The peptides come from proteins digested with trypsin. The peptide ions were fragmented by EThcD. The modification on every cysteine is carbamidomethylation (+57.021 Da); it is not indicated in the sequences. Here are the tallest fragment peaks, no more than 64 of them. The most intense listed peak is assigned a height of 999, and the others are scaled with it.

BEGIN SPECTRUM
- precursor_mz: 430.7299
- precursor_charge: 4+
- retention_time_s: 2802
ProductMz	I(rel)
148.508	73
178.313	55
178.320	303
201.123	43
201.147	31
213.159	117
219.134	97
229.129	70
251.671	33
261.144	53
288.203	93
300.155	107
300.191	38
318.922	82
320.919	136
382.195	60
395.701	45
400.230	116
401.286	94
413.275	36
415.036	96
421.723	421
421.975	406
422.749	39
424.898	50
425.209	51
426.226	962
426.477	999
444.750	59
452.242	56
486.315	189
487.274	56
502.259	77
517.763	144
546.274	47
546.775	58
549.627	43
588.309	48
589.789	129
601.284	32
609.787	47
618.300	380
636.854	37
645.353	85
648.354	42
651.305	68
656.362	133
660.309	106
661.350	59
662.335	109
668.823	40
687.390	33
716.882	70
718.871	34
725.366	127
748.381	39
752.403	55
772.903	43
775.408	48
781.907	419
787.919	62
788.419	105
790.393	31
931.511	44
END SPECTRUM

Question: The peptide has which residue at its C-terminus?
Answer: Arginine, i.e. R.

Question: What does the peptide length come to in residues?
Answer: The peptide has 16 residues.

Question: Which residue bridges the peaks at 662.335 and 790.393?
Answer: Taking the difference yields 128.058, in agreement with glutamine (Q), residue mass 128.059.

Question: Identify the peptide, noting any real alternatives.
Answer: {"EAAHHVQLMGSGTILR": "99%"}

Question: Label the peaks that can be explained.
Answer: 288.203 (y2), 401.286 (y3), 201.147 (y3^2), 251.671 (y4^2), 656.362 (y12^2), 486.315 (z4), 687.390 (z7), 931.511 (z9), 648.354 (z12^2), 716.882 (z13^2), 752.403 (z14^2), 787.919 (z15^2), 609.787 (b12^2), 660.309 (b13^2), 662.335 (c6), 790.393 (c7), 395.701 (c7^2), 452.242 (c8^2), 517.763 (c9^2), 546.274 (c10^2), 589.789 (c11^2), 618.300 (c12^2), 668.823 (c13^2), 725.366 (c14^2), 781.907 (c15^2), 651.305 (b13-H2O^2), 426.226 (precursor-H2O^4), 426.477 (precursor-H2O^4 isotope), 546.775 (c10^2 isotope), 788.419 (z15^2 isotope)

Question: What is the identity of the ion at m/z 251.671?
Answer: The peak at m/z 251.671 is assigned to y4^2, which represents the last 4 residues (TILR), charge 2+.

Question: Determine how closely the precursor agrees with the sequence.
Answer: By calculation the m/z is 430.7294, which means an error of +1.1 ppm.

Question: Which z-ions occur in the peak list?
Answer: z4, z7, z9, z12, z13, z14 and z15.

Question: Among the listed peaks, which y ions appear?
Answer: y2, y3, y4 and y12.